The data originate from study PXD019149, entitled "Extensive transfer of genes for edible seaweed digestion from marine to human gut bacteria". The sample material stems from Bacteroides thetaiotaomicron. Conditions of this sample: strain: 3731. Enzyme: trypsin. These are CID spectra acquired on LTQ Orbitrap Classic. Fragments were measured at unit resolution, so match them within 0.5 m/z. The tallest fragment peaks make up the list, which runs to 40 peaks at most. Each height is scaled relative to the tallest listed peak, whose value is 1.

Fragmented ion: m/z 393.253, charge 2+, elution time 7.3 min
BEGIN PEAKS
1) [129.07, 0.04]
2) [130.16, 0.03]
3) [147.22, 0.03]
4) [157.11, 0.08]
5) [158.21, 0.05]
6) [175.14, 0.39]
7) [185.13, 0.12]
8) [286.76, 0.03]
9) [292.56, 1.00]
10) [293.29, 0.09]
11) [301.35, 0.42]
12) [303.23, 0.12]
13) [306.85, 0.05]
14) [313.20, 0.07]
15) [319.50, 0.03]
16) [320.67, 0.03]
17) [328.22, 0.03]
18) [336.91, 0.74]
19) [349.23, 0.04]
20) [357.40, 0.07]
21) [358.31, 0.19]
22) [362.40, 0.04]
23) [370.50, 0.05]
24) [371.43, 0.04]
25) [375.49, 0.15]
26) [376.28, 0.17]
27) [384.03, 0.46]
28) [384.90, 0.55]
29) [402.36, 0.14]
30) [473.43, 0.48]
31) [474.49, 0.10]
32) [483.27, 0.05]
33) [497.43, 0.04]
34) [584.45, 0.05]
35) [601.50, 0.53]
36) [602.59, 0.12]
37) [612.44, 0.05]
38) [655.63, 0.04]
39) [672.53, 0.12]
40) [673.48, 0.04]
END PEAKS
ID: IAQAVKR
Chance of being right: 99%
Other candidates: none in contention
Mods: none
Formula: C34H64N12O9
Intensity explained: 52%
Backbone bonds with an ion: 6 of 6
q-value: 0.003
Peak labels:
BEGIN PEAKS
1) [129.07, 0.04] n/a
2) [130.16, 0.03] n/a
3) [147.22, 0.03] n/a
4) [157.11, 0.08] a2 or y1-H2O
5) [158.21, 0.05] n/a
6) [175.14, 0.39] y1
7) [185.13, 0.12] b2
8) [286.76, 0.03] n/a
9) [292.56, 1.00] n/a
10) [293.29, 0.09] n/a
11) [301.35, 0.42] y5 2+
12) [303.23, 0.12] y2
13) [306.85, 0.05] n/a
14) [313.20, 0.07] b3
15) [319.50, 0.03] n/a
16) [320.67, 0.03] n/a
17) [328.22, 0.03] n/a
18) [336.91, 0.74] y6 2+
19) [349.23, 0.04] n/a
20) [357.40, 0.07] n/a
21) [358.31, 0.19] n/a
22) [362.40, 0.04] n/a
23) [370.50, 0.05] n/a
24) [371.43, 0.04] n/a
25) [375.49, 0.15] n/a
26) [376.28, 0.17] n/a
27) [384.03, 0.46] n/a
28) [384.90, 0.55] n/a
29) [402.36, 0.14] y3
30) [473.43, 0.48] y4
31) [474.49, 0.10] y4 isotope
32) [483.27, 0.05] b5
33) [497.43, 0.04] n/a
34) [584.45, 0.05] y5-NH3
35) [601.50, 0.53] y5
36) [602.59, 0.12] y5 isotope
37) [612.44, 0.05] n/a
38) [655.63, 0.04] n/a
39) [672.53, 0.12] y6
40) [673.48, 0.04] y6 isotope
END PEAKS